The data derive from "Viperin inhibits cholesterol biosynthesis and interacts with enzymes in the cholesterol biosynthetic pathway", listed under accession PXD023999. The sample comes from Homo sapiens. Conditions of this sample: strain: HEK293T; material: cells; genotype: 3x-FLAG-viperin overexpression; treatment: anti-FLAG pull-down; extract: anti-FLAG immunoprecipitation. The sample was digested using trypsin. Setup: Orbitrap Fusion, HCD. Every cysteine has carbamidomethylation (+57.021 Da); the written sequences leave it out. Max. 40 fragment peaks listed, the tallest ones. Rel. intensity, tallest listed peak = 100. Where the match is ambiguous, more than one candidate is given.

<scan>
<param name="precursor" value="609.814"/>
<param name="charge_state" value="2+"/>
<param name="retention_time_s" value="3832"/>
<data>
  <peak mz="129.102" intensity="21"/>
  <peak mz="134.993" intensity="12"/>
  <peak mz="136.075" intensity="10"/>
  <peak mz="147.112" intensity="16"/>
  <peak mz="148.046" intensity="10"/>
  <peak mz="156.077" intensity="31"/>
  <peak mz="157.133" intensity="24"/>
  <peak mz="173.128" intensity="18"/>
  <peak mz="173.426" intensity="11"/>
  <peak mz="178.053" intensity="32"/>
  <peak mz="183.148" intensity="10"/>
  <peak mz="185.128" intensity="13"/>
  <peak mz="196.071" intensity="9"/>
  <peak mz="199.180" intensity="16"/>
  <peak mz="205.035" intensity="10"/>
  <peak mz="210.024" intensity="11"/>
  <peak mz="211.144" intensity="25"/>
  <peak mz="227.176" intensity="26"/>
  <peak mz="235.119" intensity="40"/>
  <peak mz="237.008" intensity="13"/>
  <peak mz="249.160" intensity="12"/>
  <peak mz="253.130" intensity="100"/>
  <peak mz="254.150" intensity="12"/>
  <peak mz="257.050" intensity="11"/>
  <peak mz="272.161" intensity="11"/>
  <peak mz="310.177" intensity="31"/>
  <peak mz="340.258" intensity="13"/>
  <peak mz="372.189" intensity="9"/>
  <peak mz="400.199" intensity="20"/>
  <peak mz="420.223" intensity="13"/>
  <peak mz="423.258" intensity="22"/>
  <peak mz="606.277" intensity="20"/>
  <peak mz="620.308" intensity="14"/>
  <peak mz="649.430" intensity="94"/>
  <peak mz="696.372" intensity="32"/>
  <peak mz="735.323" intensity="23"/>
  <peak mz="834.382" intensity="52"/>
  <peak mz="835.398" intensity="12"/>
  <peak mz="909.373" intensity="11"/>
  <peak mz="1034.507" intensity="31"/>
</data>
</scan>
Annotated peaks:
  834.382 y_7
  1034.507 y_9
  157.133 a_2
  735.323 y_6
  129.102 y_1-H2O
  606.277 y_5
  147.112 y_1
  185.128 b_2
  254.150 b_3-H2O
  272.161 b_3
  372.189 y_3-H2O
Ranking:
#1 ALSIVESEQDK (0.99)
Modified residues: none; Formula: C51H87N13O21; Calculated mass: 1217.6139 Da; Observed mass: 1217.613 Da